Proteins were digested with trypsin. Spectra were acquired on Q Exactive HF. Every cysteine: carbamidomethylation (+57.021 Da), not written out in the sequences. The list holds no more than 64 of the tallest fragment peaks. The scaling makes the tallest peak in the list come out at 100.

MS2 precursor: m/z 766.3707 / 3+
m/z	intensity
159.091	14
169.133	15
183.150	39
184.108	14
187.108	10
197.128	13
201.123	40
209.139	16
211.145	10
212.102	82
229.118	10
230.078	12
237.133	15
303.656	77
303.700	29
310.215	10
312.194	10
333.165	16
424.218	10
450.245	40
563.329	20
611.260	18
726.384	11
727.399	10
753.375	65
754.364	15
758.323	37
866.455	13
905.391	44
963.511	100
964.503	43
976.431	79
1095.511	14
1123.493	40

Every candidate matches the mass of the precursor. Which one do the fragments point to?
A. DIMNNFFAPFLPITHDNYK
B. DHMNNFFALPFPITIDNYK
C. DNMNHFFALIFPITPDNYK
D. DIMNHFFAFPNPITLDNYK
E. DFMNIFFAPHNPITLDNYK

Answer: D
Matches among the b and y ions: 2 for A, 4 for B, 2 for C, 10 for D and 4 for E.

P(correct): 99%
Annotated peaks: y8 = 963.511; internal PN = 212.102; b8 = 976.431; y6 = 753.375; b7 = 905.391; b9 = 1123.493; a2 = 201.123; internal PI-CO = 183.150; b6 = 758.323; b5 = 611.260; internal PN-CO = 184.108; a9 = 1095.511; y7 = 866.455; internal DN = 230.078; y3 = 424.218; b2 = 229.118; internal PI = 211.145; internal PIT = 312.194